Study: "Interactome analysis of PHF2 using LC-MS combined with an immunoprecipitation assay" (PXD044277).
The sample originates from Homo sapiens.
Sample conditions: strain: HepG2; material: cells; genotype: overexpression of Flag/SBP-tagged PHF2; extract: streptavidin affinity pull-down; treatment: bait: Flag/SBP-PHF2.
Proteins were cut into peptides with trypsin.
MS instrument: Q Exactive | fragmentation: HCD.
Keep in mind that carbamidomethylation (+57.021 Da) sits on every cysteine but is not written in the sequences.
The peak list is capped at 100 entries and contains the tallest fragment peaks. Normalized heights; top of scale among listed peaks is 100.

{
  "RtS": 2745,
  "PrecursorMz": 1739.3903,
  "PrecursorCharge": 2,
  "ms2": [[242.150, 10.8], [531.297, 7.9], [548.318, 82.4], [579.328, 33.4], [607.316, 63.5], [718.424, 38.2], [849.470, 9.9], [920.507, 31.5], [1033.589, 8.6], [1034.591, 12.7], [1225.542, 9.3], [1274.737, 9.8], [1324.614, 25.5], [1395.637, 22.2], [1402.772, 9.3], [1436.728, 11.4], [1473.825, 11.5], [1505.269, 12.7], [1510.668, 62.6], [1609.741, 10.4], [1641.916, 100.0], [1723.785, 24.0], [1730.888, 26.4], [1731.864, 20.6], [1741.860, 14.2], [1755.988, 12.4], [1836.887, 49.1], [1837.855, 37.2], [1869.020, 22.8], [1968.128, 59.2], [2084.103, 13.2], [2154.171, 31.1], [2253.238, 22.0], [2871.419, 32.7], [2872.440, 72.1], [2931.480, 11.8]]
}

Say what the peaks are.
548.318 y4+ | 718.424 y6+ | 849.470 y7+ | 920.507 y8+ | 1033.589 y9+ | 1274.737 y11+ | 1402.772 y12+ | 1473.825 y13+ | 1641.916 y15+ | 1869.020 y17+ | 1968.128 y18+ | 2154.171 y20+ | 2253.238 y21+ | 2871.419 y26+ | 242.150 b2+ | 607.316 b5+ | 1225.542 b10+ | 1324.614 b11+ | 1395.637 b12+ | 1510.668 b13+ | 1609.741 b14+ | 1723.785 b15+ | 1836.887 b16+ | 531.297 y4-NH3+ | 1505.269 b28-H2O++ | 579.328 a5+ | 1730.888 precursor-NH3++ | 2872.440 y26+ isotope

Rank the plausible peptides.
1. LQVEHPCTEMVADVNLPAAQLQIAMGIPLYR - 0.99

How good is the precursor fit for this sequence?
The mass error is +1.2 ppm, as the calculated m/z is 1739.3882.